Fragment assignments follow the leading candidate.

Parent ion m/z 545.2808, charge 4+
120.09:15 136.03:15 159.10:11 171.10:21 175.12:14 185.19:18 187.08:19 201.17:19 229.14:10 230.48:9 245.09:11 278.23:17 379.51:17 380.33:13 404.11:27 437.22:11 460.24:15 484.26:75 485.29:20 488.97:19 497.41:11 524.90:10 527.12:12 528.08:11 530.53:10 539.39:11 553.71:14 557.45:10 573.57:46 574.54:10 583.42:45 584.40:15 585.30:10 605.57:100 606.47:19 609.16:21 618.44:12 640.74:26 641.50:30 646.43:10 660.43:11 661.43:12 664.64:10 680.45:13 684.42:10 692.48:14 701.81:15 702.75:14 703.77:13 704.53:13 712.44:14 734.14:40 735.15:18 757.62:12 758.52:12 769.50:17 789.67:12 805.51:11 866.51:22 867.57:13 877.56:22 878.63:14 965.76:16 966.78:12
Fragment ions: y1 175.12, y3 437.22, y5 680.45, y6 866.51, y9^2 605.57, y12^2 734.14, b3^2 185.19, b4 484.26, b5 583.42, b6 712.44, b7 769.50, a6 684.42, imm. W 159.10, b5 13C 584.40, y6 13C 867.57
Hits:
1) IRVDVEGEAPM[Oxidation]VWKDVYR | 99%
PTMs: oxidation on M11
Molecular formula: C97H152N26O29S
Bond coverage: 10 of 17
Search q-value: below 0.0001
Source protein: Uncharacterized protein (TGME49_250820, A0A125YIE5)
Stretches of unproven order: I1-V3, E8-A9, P10-V12, K14-D15, V16-Y17

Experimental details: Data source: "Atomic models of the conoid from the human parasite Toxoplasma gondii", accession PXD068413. The material is from Toxoplasma gondii. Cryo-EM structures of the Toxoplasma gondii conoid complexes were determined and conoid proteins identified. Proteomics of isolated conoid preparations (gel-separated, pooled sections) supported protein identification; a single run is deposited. The peptides come from proteins digested with trypsin. Instrument | Orbitrap Eclipse. Fragment masses are of low resolution, good to about 0.5 m/z.